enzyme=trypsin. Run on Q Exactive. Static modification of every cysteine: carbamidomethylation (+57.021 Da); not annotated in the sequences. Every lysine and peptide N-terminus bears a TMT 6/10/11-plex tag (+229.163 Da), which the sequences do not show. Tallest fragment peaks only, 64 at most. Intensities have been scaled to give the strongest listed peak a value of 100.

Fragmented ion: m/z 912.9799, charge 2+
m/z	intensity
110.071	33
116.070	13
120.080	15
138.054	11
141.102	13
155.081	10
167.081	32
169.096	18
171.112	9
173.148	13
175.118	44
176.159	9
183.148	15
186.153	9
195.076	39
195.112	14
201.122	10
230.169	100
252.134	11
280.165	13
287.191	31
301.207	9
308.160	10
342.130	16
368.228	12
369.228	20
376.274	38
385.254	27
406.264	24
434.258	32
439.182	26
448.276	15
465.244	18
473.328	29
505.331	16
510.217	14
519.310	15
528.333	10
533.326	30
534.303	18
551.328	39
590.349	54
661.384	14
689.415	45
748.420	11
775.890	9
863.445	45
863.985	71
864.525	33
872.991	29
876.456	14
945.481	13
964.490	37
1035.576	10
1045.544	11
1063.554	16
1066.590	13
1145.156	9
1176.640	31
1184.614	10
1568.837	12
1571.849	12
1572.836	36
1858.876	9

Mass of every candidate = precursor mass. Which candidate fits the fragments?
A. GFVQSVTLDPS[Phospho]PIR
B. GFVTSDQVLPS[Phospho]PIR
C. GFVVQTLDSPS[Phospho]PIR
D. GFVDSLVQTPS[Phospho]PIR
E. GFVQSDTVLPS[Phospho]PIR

GFVQSDTVLPS[Phospho]PIR, candidate E. Matched b and y ions by option: 8 for A, 8 for B, 6 for C, 6 for D and 11 for E.

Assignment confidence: 99%
Peak identities: {"y_1": 175.118, "y_3": 385.254, "b_1": 287.191, "b_2": 434.258, "b_3": 533.326, "b_4": 661.384, "b_5": 748.420, "b_6": 863.445, "b_7": 964.490, "b_8": 1063.554, "b_9": 1176.640, "y_3-17": 368.228, "y_5-98": 551.328, "y_8-98": 864.525, "y_8-17": 945.481, "y_10-98": 1066.590, "b_8-18": 1045.544, "a_2": 406.264, "a_3": 505.331, "prec-98(2+)": 863.985, "F immonium": 120.080, "tag ion": 230.169}